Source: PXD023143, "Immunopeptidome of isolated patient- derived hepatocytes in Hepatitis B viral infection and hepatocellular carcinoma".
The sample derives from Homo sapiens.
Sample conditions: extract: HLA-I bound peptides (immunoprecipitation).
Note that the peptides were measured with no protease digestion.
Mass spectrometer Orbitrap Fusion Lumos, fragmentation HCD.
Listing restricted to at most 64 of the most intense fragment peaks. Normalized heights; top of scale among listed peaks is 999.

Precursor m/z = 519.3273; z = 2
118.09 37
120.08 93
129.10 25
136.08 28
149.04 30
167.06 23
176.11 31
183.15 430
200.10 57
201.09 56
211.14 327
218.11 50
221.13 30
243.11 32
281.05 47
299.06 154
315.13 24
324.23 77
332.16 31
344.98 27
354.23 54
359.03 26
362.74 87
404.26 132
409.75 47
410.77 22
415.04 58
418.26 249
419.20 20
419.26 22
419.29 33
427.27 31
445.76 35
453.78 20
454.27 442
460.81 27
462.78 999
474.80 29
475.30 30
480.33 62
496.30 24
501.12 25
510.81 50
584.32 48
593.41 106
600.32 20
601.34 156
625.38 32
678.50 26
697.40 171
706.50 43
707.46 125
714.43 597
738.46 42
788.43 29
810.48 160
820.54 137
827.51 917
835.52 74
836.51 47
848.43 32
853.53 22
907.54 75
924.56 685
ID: LPLLRINQA (prob. 99%)
Formula: C47H84N14O12 | Matched intensity: 78% | Order not fixed by the main ion series: none
Explained peaks:
118.09 37 n/a
120.08 93 n/a
129.10 25 n/a
136.08 28 n/a
149.04 30 n/a
167.06 23 n/a
176.11 31 n/a
183.15 430 a2
200.10 57 y2-H2O
201.09 56 y2-NH3
211.14 327 b2
218.11 50 y2
221.13 30 n/a
243.11 32 NQ internal
281.05 47 n/a
299.06 154 n/a
315.13 24 y3-NH3
324.23 77 b3
332.16 31 y3
344.98 27 n/a
354.23 54 n/a
359.03 26 n/a
362.74 87 n/a
404.26 132 n/a
409.75 47 n/a
410.77 22 b7++
415.04 58 n/a
418.26 249 n/a
419.20 20 n/a
419.26 22 n/a
419.29 33 n/a
427.27 31 n/a
445.76 35 n/a
453.78 20 n/a
454.27 442 y8-NH3++
460.81 27 n/a
462.78 999 y8++
474.80 29 b8++
475.30 30 b8++ 13C
480.33 62 PLLR internal
496.30 24 n/a
501.12 25 n/a
510.81 50 prec-NH3++
584.32 48 y5-NH3
593.41 106 b5
600.32 20 n/a
601.34 156 y5
625.38 32 n/a
678.50 26 a6
697.40 171 y6-NH3
706.50 43 b6
707.46 125 PLLRIN internal
714.43 597 y6
738.46 42 n/a
788.43 29 n/a
810.48 160 y7-NH3
820.54 137 b7
827.51 917 y7
835.52 74 n/a
836.51 47 n/a
848.43 32 n/a
853.53 22 n/a
907.54 75 y8-NH3
924.56 685 y8